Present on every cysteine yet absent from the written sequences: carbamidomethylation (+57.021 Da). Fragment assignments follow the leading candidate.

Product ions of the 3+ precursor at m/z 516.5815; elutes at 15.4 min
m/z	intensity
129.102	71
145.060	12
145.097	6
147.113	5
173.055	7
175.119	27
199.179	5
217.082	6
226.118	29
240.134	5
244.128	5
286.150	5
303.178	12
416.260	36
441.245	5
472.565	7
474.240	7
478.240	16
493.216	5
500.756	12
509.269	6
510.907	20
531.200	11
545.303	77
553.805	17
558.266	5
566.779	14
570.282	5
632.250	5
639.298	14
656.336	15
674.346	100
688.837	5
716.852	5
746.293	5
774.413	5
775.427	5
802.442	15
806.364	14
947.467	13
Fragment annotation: {"y1": 175.119, "y2": 303.178, "y3": 416.260, "y4": 545.303, "y5": 674.346, "y6": 802.442, "y8++": 509.269, "y9++": 566.779, "y12++": 716.852, "y12+++": 478.240, "b2": 173.055, "b5": 531.200, "b6": 632.250, "b7": 746.293, "y2-NH3": 286.150, "y5-H2O": 656.336, "y8-NH3++": 500.756, "y9-NH3++": 558.266, "b9-H2O++": 493.216, "a2": 145.060, "p-NH3+++": 510.907, "int. DT": 217.082, "int. DK": 244.128}
Putative peptide: DGDKDTNKEELQR - 0.99
PTMs: none | Theoretical neutral mass: 1546.7223 Da | Explained intensity: 66% | Bond coverage: 11 of 12

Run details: Biological source: Mytilus edulis. The sample: material: digestive gland mitochondria; extract: phosphoprotein enrichment; treatment: normoxic control. Digestion: trypsin. Acquisition was done on Q Exactive.